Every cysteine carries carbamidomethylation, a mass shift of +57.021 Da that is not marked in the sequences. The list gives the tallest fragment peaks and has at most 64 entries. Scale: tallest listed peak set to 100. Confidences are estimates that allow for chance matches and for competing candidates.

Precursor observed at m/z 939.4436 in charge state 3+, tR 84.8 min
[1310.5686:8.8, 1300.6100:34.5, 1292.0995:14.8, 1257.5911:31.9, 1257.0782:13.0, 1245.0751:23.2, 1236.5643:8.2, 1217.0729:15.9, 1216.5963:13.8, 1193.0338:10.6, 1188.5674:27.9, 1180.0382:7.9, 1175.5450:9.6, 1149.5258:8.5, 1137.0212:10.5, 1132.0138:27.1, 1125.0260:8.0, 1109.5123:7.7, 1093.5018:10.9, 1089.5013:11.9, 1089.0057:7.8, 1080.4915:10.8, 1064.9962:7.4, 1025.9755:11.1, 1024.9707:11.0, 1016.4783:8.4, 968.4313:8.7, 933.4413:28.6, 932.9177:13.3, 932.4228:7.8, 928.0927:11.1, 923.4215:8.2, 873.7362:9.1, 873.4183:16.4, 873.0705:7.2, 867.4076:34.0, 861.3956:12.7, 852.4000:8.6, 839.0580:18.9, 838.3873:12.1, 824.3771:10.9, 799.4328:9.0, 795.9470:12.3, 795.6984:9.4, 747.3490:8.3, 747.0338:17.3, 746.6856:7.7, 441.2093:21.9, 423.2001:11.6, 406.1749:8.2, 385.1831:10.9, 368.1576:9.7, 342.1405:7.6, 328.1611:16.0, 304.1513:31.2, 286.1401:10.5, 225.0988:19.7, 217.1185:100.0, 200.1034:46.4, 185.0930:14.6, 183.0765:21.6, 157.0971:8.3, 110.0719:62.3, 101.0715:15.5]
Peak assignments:
217.1185	y2 +PT
304.1513	y3 +S
441.2093	y4 +H
932.4228	y15^2+
1024.9707	y17^2+ +GK
1089.0057	y18^2+ +Q
1245.0751	y22^2+
200.1034	b2 +AQ
328.1611	b3 +Q
385.1831	b4 +G
1132.0138	b20^2+
1188.5674	b21^2+ +I
1257.0782	b22^2+ +H
1300.6100	b23^2+ +S
286.1401	y3-H2O
423.2001	y4-H2O
923.4215	y8-H2O
824.3771	y13-H2O^2+
1016.4783	y17-NH3^2+
1080.4915	y18-NH3^2+
1236.5643	y22-NH3^2+
183.0765	b2-NH3
368.1576	b4-NH3
1180.0382	b21-NH3^2+
1292.0995	b23-NH3^2+
933.4413	precursor-H2O^3+
157.0971	internal PS-CO
185.0930	internal PS
225.0988	internal HS
101.0715	imm Q
110.0719	imm H
932.9177	y15^2+ 13C
1089.5013	y18^2+ 13C
Peptide matches:
1) AQQGPSAQGKPTYFREEEEEIHSPT 90%
Modifications: none
Elemental formula: C121H182N34O44
Matched intensity: 64%
Bonds covered: 10 of 24
Stretches of unproven order: A1-Q2, P5-A7, G9-K10, P11-E20, P24-T25

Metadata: The sample analysed here came from Homo sapiens. Sample conditions: material: cultured cells; method: SILAC triplex (light, medium, heavy), Q Exactive HCD DDA; mixed cell types: embryonic stem cells, embryonic stem cell-derived MSC, bone marrow-derived MSC; extract: nuclear protein fraction; fraction: 3. Fragmented by HCD.